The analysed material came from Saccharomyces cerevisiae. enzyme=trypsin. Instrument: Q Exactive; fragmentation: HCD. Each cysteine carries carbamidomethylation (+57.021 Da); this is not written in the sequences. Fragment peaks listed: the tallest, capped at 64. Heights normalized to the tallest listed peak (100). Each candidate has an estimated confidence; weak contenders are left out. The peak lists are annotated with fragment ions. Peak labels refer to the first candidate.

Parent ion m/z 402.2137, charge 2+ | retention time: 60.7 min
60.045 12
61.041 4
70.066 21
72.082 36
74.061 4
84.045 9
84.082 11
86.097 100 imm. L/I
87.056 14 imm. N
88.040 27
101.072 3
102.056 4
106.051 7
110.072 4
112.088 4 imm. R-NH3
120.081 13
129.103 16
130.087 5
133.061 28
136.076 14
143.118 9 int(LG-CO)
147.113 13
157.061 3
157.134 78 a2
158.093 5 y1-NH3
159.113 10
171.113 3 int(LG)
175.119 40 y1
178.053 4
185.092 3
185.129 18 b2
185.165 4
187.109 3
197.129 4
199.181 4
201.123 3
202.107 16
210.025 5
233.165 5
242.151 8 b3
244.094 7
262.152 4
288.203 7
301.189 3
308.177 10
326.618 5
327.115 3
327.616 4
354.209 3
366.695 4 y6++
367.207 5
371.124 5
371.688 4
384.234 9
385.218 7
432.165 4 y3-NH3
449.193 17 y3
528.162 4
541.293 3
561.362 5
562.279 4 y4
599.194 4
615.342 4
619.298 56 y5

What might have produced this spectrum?
ALGINCR (confidence 95%)